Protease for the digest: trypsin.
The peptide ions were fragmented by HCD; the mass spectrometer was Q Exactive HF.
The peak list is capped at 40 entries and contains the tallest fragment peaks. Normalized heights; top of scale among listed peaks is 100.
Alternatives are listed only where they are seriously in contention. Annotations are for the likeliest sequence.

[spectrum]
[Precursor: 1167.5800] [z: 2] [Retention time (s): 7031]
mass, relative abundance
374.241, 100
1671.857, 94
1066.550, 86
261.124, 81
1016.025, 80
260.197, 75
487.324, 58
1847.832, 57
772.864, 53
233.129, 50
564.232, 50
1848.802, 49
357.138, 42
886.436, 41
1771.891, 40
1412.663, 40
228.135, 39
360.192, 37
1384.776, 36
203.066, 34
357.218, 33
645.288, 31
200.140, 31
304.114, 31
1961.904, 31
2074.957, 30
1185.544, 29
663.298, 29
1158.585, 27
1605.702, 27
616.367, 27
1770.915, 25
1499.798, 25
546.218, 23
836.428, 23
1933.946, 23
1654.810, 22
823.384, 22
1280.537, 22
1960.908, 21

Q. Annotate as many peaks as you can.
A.
* 260.197 = y2
* 374.241 = y3
* 487.324 = y4
* 616.367 = y5
* 1384.776 = y12
* 1499.798 = y13
* 1671.857 = y15
* 836.428 = y15++
* 1770.915 = y16
* 1016.025 = y18++
* 1066.550 = y19++
* 203.066 = b2
* 304.114 = b3
* 564.232 = b5
* 663.298 = b6
* 1280.537 = b12
* 1605.702 = b15
* 1847.832 = b17
* 1960.908 = b18
* 2074.957 = b19
* 357.218 = y3-NH3
* 546.218 = b5-H2O
* 645.288 = b6-H2O
* 200.140 = IN-CO internal
* 228.135 = IN internal
* 233.129 = PY-CO internal
* 261.124 = PY internal
* 360.192 = PYV internal
* 1961.904 = b18 iso1

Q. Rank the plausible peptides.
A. SDTPYVGDDSSRPVEIEINIK
Match probability: 99%

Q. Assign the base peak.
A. At m/z 374.241: y3, corresponding to the last 3 residues (NIK), charge 1+.

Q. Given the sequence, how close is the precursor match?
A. The mass error is +2.9 ppm, as the calculated m/z is 1167.5766.

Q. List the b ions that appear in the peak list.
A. b2, b3, b5, b6, b12, b15, b17, b18 and b19.